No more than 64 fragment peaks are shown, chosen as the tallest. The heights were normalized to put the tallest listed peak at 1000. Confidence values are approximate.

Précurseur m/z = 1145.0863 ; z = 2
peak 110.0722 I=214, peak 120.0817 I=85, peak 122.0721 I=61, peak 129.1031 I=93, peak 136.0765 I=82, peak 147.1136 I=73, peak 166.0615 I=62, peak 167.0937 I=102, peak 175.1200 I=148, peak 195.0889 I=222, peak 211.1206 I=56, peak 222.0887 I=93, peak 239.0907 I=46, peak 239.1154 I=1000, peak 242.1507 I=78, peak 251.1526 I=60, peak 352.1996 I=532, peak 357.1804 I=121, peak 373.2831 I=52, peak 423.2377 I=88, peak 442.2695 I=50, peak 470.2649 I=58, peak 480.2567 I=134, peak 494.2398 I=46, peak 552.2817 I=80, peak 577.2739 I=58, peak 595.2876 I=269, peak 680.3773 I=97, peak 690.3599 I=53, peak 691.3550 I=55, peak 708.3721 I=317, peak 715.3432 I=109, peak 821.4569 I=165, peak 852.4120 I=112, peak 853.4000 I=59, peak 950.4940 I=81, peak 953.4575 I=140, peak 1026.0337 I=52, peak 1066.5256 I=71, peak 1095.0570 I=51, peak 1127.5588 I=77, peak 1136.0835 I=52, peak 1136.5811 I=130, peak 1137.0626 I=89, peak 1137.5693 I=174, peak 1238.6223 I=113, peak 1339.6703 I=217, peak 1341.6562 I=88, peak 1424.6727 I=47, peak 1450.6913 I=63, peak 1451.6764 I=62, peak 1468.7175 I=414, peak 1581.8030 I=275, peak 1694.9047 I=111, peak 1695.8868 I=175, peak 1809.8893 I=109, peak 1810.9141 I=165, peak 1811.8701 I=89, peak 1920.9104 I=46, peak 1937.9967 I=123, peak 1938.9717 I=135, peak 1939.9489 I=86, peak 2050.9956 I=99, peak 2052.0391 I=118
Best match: THLQDLIETTALTHYETFR (confidence 99%)
Mods: none; Molecular formula: C102H157N27O33; Precursor mass error: +6.3 ppm; Intensity explained: 68%; Backbone bonds with an ion: 15 of 18; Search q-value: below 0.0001; Source protein: Cell division control protein 10 (CDC10, P39827); Protein positions: 282-300; Taxon: Candida albicans; Measured neutral mass: 2288.158 Da; Stretches of unproven order: T1-H2, A11-L12, T17-F18
Fragment assignments:
m/z 239.1154: b2
m/z 352.1996: b3
m/z 1468.7175: y12
m/z 708.3721: b6
m/z 1581.8030: y13
m/z 595.2876: b5
m/z 1339.6703: y11
m/z 110.0722: immonium H
m/z 1137.5693: y9
m/z 821.4569: b7
m/z 175.1200: y1
m/z 953.4575: y7
m/z 480.2567: b4
m/z 1136.5811: precursor-NH3++
m/z 357.1804: LQD internal
m/z 1238.6223: y10
m/z 852.4120: y6
m/z 715.3432: y5
m/z 680.3773: a6
m/z 423.2377: y3
m/z 120.0817: immonium F
m/z 136.0765: immonium Y
m/z 950.4940: b8
m/z 552.2817: y4
m/z 242.1507: LQ internal
m/z 1450.6913: y12-H2O
m/z 1451.6764: y12-NH3
m/z 251.1526: HL internal
m/z 470.2649: LQDL internal
m/z 577.2739: b5-H2O
m/z 211.1206: a2
m/z 690.3599: b6-H2O
m/z 1136.0835: precursor-H2O++
m/z 1026.0337: y17++
m/z 494.2398: HLQD internal

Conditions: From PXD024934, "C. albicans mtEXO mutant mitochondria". The sample originates from Candida albicans. Experimental condition: material: isolated mitochondria; extract: FASP trypsin digest. Proteolysis: trypsin. Measured on LTQ Orbitrap Elite (HCD).